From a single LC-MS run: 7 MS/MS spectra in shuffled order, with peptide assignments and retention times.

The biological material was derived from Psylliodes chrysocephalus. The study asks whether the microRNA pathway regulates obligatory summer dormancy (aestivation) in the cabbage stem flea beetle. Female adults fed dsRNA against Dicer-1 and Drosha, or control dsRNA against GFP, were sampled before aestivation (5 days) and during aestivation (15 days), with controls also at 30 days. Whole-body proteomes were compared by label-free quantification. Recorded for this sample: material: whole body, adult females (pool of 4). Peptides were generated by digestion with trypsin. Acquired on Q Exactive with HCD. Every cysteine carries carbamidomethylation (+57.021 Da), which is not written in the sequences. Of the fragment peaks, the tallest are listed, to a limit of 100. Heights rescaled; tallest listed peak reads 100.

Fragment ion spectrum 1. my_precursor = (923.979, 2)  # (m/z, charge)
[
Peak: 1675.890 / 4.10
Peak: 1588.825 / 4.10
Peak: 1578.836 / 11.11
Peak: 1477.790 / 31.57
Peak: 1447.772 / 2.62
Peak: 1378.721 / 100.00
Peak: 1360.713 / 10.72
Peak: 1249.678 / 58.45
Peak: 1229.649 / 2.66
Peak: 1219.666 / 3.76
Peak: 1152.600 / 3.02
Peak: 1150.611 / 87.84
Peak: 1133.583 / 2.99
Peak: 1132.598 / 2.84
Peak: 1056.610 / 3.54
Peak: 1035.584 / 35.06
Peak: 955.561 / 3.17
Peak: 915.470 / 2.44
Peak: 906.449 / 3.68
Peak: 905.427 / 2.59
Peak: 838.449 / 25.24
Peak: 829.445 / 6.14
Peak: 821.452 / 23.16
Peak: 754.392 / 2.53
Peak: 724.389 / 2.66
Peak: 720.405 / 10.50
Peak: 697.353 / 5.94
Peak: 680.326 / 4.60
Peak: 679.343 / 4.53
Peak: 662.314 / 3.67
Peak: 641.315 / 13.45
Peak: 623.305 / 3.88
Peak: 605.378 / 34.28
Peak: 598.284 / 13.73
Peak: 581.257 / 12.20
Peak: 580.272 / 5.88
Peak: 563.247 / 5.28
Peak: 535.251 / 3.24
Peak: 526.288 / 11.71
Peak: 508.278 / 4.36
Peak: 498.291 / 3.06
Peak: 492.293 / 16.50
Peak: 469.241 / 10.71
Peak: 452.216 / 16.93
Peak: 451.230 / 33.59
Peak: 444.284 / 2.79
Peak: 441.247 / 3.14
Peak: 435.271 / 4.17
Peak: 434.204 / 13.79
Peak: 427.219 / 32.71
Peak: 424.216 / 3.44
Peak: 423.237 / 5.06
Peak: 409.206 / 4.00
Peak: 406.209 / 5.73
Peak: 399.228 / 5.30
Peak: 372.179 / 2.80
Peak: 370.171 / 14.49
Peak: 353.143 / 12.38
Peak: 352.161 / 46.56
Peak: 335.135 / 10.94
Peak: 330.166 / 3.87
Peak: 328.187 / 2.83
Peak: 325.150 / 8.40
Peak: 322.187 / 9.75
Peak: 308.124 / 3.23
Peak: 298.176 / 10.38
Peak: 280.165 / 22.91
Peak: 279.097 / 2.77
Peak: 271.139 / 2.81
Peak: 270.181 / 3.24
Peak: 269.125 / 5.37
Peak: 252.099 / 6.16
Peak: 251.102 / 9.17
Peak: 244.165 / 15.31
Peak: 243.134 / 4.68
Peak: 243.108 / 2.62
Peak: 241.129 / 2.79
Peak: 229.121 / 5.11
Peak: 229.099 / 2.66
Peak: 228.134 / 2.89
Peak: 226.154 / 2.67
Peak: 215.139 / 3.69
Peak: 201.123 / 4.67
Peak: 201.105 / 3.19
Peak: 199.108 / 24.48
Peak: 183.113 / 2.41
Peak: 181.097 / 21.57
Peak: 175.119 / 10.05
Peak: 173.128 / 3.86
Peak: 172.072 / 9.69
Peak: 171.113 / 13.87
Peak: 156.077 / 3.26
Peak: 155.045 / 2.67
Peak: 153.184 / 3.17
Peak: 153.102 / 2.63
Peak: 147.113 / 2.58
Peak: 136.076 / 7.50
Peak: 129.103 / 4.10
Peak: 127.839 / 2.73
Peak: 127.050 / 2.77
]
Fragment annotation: b2-NH3 (155.045), internal-LG (171.113), b2 (172.072), internal-TV-CO (173.128), y1 (175.119), internal-PT-H2O (181.097), internal-TV-H2O (183.113), internal-PT (199.108), internal-TV (201.123), internal-LT (215.139), a3 (241.129), b3-NH3 (252.099), b3 (269.125), internal-PTV-H2O (280.165), internal-PTV (298.176), y2 (322.187), internal-VEV (328.187), internal-TVE (330.166), b4-H2O (352.161), b4-NH3 (353.143), b4 (370.171), internal-PTVE (427.219), y3 (435.271), a5 (441.247), b5-H2O (451.230), b5-NH3 (452.216), b5 (469.241), y4 (492.293), internal-PTVEV (526.288), b6-H2O (580.272), b6-NH3 (581.257), b6 (598.284), y5 (605.378), internal-PTVEVD (641.315), b7-H2O (679.343), b7-NH3 (680.326), b7 (697.353), y6 (720.405), y7 (821.452), y15-H2O(2+) (829.445), y15(2+) (838.449), precursor-NH3(2+) (915.470), y9 (1035.584), y10-H2O (1132.598), y10-NH3 (1133.583), y10 (1150.611), y11 (1249.678), y12-H2O (1360.713), y12 (1378.721), y13 (1477.790), y14 (1578.836), y15 (1675.890)
Assignment: GNPTVEVDLTTDLGLFR
Estimated probability: 0.99
Elution time: 76.6 minutes

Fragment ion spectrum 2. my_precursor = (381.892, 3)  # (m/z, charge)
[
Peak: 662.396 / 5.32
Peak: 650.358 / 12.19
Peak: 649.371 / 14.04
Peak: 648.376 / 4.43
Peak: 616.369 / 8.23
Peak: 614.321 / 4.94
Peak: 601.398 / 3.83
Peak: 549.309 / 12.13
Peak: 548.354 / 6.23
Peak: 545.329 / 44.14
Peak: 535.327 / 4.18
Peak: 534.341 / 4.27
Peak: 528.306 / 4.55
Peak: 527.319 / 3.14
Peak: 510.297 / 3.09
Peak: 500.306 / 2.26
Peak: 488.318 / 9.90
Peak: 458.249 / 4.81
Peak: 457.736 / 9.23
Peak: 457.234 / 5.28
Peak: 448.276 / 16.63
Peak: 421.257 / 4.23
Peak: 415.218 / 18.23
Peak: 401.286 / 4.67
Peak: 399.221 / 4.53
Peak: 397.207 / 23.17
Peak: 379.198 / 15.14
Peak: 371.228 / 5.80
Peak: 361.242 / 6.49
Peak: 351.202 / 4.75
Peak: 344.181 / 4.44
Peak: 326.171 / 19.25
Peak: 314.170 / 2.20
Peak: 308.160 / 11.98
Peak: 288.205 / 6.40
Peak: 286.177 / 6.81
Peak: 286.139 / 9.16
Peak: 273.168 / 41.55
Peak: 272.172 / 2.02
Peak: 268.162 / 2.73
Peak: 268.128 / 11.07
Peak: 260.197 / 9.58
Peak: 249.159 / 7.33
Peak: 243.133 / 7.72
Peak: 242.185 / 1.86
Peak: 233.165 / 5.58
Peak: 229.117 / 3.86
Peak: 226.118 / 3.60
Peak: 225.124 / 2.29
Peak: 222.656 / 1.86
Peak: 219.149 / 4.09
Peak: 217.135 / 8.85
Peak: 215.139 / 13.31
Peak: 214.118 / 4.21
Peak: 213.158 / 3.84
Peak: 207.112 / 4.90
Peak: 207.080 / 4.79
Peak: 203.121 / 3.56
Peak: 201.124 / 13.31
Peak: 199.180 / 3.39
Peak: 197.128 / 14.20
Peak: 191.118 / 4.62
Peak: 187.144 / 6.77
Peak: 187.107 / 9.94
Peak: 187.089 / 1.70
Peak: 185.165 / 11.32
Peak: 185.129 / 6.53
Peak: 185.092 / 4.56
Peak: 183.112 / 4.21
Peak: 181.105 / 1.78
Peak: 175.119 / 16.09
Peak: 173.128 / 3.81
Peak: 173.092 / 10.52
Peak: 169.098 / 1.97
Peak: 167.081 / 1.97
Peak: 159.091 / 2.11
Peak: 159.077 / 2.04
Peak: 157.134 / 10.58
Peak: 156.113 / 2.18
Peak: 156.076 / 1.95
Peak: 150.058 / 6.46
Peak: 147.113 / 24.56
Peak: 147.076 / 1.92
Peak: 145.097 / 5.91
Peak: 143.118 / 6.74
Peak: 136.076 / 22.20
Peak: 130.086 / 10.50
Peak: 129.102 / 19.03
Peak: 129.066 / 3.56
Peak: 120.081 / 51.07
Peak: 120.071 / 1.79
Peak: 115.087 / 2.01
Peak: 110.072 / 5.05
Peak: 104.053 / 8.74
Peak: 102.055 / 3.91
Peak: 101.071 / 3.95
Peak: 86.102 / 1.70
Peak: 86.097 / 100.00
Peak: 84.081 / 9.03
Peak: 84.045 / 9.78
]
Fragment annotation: E-H2O immonium (84.045), K-NH3 immonium (84.081), L/I immonium (86.097), a1 (102.055), y1-H2O (129.102), y1-NH3 (130.086), y1 (147.113), a2 (215.139), b2-H2O (225.124), y2-H2O (242.185), b2 (243.133), y2 (260.197), internal-PST-H2O (268.128), y5(2+) (273.168), internal-PST (286.139), internal-ITA (286.177), b3-H2O (326.171), b3 (344.181), y3 (361.242), b4-H2O (397.207), internal-PSTI (399.221), b4 (415.218), y4 (448.276), a5 (500.306), b5-H2O (510.297), y5-H2O (527.319), b5 (528.306), y5 (545.329), y6 (616.369)
Assignment: EITALAPSTIK
Estimated probability: 0.99
Elution time: 34.8 minutes

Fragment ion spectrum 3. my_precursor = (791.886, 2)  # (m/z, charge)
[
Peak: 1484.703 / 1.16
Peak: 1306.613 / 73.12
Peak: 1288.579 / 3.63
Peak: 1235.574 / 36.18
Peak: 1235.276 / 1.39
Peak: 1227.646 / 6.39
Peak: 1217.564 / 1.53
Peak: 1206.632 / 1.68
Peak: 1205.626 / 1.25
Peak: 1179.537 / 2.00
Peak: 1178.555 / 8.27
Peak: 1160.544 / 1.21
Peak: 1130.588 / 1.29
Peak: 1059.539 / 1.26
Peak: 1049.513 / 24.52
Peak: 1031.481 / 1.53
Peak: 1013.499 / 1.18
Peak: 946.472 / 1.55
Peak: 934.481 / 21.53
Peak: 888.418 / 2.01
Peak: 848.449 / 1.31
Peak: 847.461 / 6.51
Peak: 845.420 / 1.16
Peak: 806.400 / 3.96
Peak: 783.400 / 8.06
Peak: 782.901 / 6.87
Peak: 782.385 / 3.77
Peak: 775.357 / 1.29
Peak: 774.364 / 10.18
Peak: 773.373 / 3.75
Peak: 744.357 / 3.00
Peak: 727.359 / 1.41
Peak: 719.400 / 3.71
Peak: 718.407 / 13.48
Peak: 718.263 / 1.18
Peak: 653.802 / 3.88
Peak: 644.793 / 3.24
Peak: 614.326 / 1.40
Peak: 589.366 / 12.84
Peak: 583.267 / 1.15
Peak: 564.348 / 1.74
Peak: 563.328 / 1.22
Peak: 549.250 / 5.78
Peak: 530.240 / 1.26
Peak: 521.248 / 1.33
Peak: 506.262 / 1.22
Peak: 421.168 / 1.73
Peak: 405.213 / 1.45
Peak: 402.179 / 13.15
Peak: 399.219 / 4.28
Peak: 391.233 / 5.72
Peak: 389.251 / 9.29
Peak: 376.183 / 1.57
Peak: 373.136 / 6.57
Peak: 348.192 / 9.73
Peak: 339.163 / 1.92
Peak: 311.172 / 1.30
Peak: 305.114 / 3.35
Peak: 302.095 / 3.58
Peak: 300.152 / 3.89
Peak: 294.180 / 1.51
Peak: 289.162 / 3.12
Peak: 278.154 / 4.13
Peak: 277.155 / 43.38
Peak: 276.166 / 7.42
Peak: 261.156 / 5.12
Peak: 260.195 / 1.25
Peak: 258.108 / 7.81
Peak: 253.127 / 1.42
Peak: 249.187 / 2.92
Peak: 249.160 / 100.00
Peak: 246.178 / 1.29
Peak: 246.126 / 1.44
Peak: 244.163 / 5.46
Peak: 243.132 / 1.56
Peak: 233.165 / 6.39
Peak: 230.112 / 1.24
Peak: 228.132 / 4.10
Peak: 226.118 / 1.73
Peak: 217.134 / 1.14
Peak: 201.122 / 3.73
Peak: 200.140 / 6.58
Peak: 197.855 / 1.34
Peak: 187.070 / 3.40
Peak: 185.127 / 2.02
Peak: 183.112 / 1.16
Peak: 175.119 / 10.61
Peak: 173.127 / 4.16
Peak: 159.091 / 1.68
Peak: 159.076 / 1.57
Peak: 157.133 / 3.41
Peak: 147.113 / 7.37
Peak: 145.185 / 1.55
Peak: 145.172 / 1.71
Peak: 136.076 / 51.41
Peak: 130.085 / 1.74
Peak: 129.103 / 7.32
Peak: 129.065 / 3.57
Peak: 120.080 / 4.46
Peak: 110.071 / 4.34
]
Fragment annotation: internal-AG (129.065), Y immonium (136.076), internal-IA-CO (157.133), internal-GE-CO (159.076), internal-SI-CO (173.127), y1 (175.119), internal-SI-H2O (183.112), internal-IA (185.127), internal-GE (187.070), internal-SI (201.122), a2 (249.160), internal-AGE (258.108), y2 (276.166), b2 (277.155), b3 (348.192), internal-AGED (373.136), y3 (389.251), b4 (405.213), y5 (589.366), y6 (718.407), y7 (847.461), y8 (934.481), y9 (1049.513), y10-H2O (1160.544), y10 (1178.555), y11-H2O (1217.564), y11 (1235.574), y12 (1306.613)
Assignment: YIAGEDSEESILTR
Estimated probability: 0.99
Elution time: 37.9 minutes

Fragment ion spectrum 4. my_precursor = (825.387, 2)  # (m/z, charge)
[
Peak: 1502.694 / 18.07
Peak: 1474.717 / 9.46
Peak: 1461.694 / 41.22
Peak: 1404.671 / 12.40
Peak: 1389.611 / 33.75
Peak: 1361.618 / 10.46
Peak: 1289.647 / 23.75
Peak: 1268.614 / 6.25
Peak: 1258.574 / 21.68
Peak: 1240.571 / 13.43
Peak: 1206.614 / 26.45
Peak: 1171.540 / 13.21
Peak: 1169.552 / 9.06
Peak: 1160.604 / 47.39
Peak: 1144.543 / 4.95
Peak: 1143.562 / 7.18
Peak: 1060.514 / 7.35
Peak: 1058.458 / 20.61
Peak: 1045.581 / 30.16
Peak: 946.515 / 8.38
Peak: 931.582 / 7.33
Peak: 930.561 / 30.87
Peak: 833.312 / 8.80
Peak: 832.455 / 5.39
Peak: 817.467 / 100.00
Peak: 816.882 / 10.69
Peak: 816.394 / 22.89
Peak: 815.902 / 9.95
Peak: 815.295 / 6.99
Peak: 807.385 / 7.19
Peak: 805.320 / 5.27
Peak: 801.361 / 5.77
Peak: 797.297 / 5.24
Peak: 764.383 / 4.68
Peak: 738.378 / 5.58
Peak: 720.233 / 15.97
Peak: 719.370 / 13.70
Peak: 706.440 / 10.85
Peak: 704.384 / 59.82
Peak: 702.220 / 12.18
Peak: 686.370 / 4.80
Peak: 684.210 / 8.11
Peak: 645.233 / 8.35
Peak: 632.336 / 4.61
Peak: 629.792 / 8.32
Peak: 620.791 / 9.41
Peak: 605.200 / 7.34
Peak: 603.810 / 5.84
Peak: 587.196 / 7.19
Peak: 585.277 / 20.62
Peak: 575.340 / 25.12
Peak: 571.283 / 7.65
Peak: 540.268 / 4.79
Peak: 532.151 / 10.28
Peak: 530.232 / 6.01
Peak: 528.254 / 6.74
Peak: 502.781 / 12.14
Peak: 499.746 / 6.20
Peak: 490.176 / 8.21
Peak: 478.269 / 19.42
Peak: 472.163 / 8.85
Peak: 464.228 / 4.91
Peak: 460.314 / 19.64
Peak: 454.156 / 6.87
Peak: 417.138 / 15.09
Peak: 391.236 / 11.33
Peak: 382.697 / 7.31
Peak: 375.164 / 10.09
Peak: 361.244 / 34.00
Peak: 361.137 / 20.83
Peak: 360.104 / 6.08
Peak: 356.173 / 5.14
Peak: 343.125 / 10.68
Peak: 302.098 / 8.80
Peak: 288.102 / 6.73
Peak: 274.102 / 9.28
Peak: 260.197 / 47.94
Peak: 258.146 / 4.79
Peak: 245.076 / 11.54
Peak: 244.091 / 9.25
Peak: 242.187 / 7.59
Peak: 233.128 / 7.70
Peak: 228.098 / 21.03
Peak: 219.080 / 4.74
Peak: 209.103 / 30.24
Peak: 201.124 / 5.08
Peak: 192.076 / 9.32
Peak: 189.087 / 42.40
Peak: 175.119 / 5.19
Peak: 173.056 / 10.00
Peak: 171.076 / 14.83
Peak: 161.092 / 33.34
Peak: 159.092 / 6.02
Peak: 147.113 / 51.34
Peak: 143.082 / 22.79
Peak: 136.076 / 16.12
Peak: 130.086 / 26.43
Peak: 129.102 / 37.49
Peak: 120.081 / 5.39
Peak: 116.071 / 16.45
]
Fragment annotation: y1-H2O (129.102), y1-NH3 (130.086), y1 (147.113), a2 (161.092), b2-H2O (171.076), internal-GD (173.056), b2 (189.087), internal-VT (201.124), b3-H2O (228.098), y2-H2O (242.187), internal-DE (245.076), y2 (260.197), internal-TGD (274.102), internal-GDE (302.098), b4-H2O (343.125), internal-DED (360.104), b4 (361.137), y3 (361.244), y4 (460.314), b5-H2O (472.163), b5 (490.176), y5 (575.340), b6-H2O (587.196), b6 (605.200), y6-H2O (686.370), b7-H2O (702.220), y6 (704.384), b7 (720.233), a8 (805.320), precursor-H2O(2+) (816.394), precursor-NH3(2+) (816.882), y7 (817.467), b8 (833.312), y9 (1045.581), y10 (1160.604), y11 (1289.647), y12 (1404.671), y13 (1461.694)
Assignment: STGDEDDIIEDVTLK
Estimated probability: 0.90
Elution time: 56.9 minutes

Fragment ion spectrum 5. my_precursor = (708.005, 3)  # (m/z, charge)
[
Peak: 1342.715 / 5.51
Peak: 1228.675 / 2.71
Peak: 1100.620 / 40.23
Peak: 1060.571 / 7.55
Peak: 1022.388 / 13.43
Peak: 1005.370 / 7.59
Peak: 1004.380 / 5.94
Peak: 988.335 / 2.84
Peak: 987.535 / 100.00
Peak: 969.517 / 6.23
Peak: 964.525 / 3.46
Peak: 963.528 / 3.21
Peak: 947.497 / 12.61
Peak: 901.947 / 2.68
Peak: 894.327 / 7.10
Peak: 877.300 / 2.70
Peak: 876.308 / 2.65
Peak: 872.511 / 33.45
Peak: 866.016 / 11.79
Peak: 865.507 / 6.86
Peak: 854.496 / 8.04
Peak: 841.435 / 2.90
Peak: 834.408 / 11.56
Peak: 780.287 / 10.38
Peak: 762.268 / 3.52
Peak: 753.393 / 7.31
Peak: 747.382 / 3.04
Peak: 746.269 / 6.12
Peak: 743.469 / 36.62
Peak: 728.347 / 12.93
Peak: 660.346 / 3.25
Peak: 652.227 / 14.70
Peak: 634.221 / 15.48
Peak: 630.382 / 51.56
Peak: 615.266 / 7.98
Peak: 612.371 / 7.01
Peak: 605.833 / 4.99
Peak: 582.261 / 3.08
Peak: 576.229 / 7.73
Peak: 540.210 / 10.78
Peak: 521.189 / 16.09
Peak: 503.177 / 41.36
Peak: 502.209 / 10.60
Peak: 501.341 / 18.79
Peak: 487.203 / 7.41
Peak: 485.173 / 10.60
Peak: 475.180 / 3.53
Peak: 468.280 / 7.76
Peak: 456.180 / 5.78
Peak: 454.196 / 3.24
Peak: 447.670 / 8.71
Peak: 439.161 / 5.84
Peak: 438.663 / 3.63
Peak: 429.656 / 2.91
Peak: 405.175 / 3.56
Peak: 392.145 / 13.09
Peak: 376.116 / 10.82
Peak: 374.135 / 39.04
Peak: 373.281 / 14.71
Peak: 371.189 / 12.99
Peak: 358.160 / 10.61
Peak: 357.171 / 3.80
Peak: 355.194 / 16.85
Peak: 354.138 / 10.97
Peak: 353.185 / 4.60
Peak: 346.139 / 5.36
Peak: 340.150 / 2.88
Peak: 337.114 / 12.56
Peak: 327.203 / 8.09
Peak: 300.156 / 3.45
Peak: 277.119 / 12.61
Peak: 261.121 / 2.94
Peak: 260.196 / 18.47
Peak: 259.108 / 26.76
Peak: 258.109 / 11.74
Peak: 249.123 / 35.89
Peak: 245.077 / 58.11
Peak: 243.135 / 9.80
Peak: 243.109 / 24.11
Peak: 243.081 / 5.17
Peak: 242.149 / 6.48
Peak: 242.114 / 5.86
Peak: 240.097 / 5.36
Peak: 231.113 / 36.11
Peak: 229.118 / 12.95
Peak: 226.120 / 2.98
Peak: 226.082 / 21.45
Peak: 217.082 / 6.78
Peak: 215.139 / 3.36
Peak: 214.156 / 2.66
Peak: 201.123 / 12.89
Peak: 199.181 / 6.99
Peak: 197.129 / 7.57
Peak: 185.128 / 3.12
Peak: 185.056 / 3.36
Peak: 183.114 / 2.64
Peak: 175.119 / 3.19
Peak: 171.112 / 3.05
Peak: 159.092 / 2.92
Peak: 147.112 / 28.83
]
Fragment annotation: y1 (147.112), internal-LD-CO (201.123), internal-QL-CO (214.156), internal-EI-CO (215.139), internal-DE-CO (217.082), internal-LD (229.118), internal-EQ-H2O (240.097), internal-QL (242.149), internal-QN (243.109), internal-EI (243.135), internal-DE (245.077), a2 (249.123), internal-EQ (258.109), b2-H2O (259.108), y2 (260.196), b2 (277.119), internal-LDE-H2O (340.150), internal-LDE (358.160), y3 (373.281), b3-H2O (374.135), internal-DEM (376.116), b3 (392.145), internal-DEIE (487.203), y4 (501.341), internal-MQNQ (502.209), b4-H2O (503.177), b4 (521.189), y10-H2O(2+) (605.833), y5-H2O (612.371), y5 (630.382), b5-H2O (634.221), b5 (652.227), y6 (743.469), b6-H2O (762.268), b6 (780.287), y7-H2O (854.496), y7 (872.511), b7-NH3 (877.300), b7 (894.327), y8-H2O (969.517), y8 (987.535), b8-H2O (1004.380), b8-NH3 (1005.370), b8 (1022.388), y9 (1100.620), y10 (1228.675), y11 (1342.715)
Assignment: EFDEMQNQLDEIEQLLK
Estimated probability: 0.99
Elution time: 85.5 minutes

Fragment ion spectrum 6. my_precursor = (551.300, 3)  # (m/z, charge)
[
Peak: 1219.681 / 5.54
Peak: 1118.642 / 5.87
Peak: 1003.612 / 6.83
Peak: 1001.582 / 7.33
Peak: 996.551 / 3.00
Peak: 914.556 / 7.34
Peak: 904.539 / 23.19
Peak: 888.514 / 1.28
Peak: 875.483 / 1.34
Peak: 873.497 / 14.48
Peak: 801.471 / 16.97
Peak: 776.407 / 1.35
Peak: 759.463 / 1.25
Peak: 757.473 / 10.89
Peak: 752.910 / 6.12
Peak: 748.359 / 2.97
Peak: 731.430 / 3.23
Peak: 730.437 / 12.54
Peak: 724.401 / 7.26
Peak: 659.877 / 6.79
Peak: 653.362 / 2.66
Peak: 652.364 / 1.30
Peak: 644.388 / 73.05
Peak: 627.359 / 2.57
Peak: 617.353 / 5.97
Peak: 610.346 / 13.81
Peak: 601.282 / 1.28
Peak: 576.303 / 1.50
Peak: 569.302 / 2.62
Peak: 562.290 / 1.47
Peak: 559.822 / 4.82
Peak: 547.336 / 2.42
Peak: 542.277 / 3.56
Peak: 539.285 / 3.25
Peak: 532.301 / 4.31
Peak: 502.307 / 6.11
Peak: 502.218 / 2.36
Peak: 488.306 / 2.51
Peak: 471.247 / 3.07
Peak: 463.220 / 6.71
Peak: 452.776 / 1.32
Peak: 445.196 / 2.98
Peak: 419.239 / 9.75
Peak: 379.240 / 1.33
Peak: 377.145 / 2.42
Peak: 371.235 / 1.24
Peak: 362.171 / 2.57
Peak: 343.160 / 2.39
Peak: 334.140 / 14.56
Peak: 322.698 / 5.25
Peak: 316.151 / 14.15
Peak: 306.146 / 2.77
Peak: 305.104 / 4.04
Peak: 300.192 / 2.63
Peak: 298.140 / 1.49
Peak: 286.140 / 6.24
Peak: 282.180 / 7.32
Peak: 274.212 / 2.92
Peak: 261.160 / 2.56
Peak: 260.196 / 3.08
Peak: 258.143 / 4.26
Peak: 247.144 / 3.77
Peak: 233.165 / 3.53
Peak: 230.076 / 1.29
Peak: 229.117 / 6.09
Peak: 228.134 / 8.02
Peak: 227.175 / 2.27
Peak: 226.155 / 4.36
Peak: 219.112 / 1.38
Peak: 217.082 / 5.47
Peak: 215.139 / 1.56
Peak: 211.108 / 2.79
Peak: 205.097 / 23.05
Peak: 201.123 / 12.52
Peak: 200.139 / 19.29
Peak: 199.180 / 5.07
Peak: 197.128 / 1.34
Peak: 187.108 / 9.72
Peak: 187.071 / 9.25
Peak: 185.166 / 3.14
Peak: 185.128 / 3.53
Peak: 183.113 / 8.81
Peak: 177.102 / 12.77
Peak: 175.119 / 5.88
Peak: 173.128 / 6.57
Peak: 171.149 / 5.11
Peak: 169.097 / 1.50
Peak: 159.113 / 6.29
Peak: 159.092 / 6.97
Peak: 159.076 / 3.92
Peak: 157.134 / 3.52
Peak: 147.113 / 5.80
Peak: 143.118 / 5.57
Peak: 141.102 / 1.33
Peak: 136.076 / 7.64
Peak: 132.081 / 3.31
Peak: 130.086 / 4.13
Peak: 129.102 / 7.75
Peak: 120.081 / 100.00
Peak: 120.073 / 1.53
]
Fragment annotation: F immonium (120.081), internal-GE-CO (159.076), internal-VT-CO (173.128), y1 (175.119), a2 (177.102), internal-VT-H2O (183.113), internal-GE (187.071), internal-VT (201.123), b2 (205.097), internal-EV-H2O (211.108), internal-TD (217.082), internal-PK (226.155), internal-EV (229.117), internal-FI-CO (233.165), internal-VF (247.144), internal-FI (261.160), internal-GEV (286.140), internal-VTD-H2O (298.140), a3 (306.146), internal-VTD (316.151), y5(2+) (322.698), b3 (334.140), internal-DVF (362.171), y6(2+) (379.240), y3 (419.239), internal-EVTD (445.196), y7(2+) (452.776), internal-TDVF (463.220), y8(2+) (502.307), y4 (547.336), y9(2+) (559.822), y10(2+) (610.346), y5-NH3 (627.359), y5 (644.388), y11(2+) (659.877), y12(2+) (724.401), b7 (748.359), y13(2+) (752.910), y6 (757.473), y7 (904.539), y8 (1003.612), y9 (1118.642), y10 (1219.681)
Assignment: FGEVTDVFIPKPFR
Estimated probability: 0.99
Elution time: 62.1 minutes

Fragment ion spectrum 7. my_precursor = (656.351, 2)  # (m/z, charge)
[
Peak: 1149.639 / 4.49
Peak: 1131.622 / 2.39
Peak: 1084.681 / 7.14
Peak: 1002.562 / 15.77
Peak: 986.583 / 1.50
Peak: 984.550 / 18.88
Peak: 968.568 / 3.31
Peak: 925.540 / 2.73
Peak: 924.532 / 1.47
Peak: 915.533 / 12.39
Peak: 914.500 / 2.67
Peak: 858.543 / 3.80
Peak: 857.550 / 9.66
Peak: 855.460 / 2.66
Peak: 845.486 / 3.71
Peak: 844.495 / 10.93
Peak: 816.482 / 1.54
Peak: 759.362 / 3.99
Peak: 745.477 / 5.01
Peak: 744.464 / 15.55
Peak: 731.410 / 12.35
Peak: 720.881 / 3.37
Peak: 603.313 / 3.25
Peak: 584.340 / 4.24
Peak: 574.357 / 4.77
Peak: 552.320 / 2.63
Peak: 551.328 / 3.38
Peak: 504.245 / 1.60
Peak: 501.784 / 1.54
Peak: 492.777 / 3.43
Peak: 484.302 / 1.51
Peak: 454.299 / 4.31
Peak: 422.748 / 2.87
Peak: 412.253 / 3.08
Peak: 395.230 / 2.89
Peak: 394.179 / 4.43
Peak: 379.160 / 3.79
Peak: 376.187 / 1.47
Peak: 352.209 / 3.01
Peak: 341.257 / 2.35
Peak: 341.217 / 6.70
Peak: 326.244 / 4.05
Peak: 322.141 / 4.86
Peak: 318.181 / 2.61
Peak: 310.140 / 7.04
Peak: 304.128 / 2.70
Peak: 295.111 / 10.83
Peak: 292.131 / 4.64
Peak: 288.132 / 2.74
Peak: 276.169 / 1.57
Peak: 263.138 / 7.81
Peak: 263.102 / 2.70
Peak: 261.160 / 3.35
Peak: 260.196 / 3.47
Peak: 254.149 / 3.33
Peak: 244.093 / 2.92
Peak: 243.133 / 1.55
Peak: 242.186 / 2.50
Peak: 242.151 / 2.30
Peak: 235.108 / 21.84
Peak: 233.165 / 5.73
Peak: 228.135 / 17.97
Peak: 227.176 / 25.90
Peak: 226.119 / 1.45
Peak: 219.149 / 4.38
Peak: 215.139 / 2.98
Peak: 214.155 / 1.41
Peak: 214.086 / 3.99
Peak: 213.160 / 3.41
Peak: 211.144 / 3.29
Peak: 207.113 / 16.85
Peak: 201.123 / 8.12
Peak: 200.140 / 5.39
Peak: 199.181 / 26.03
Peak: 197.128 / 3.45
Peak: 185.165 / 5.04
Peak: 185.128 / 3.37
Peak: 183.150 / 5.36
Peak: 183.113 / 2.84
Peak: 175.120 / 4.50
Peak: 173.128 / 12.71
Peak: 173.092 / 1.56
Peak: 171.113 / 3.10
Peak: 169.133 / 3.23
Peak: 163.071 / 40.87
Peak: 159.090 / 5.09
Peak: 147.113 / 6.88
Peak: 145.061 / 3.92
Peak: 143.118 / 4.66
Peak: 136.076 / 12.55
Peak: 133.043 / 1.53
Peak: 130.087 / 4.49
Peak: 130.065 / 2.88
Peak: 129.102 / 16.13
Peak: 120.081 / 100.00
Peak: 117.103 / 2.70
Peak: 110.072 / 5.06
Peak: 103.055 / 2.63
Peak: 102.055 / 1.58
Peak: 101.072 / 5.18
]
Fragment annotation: Q immonium (101.072), F immonium (120.081), y2-H2O (145.061), y2 (163.071), b2 (242.186), y3-H2O (292.131), internal-SFS-H2O (304.128), y3 (310.140), internal-SFS (322.141), internal-LVQ (341.217), b3 (341.257), internal-DFL (376.187), y4-H2O (379.160), b7(2+) (422.748), b9-H2O(2+) (492.777), b9(2+) (501.784), internal-QDFL (504.245), b5 (584.340), b6 (731.410), b7 (844.495), b8 (915.533), b9-H2O (984.550), b9 (1002.562), b10-H2O (1131.622), b10 (1149.639)
Assignment: KLVQDFLASFSG
Estimated probability: 0.99
Elution time: 67.5 minutes